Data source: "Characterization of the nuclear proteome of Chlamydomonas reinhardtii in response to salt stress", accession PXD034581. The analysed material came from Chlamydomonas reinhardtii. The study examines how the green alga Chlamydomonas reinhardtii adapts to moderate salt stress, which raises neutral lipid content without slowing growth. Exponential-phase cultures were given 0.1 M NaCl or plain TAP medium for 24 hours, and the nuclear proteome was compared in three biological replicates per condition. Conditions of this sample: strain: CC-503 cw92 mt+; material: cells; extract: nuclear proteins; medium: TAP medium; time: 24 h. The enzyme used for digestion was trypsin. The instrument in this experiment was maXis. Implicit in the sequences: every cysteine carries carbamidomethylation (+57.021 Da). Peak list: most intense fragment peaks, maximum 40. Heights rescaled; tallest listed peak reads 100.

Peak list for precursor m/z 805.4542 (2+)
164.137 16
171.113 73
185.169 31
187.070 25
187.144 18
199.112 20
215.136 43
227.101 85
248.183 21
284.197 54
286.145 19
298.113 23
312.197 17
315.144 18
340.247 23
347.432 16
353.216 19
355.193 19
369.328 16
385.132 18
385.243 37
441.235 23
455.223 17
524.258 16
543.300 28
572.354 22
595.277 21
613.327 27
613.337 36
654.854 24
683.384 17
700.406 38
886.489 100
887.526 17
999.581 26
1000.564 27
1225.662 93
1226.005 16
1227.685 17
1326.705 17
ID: AVLTPEIWQGVLQR - almost certain, 99%
Modified residues: none | Formula: C74H120N20O20 | Monoisotopic mass: 1608.8988 Da | Matched intensity: 56% | Backbone bonds with an ion: 7 of 13 | Protein match: AAA+ ATPase domain-containing protein (CHLRE_03g144967v5, A0A2K3DV76) | Residues: 577-590 | Taxon: Chlamydomonas reinhardtii
Fragment annotation:
| m/z | ion |
|---|---|
| 886.489 | y7 |
| 1225.662 | y10 |
| 227.101 | int. PE |
| 171.113 | b2 |
| 284.197 | b3 |
| 700.406 | y6 |
| 385.243 | b4 |
| 613.337 | y10^2 |
| 999.581 | y8 |
| 654.854 | y11-18^2 |
| 441.235 | int. LTPE |
| 572.354 | y5 |
| 315.144 | int. WQ |
| 683.384 | y6-17 |
| 1326.705 | y11 |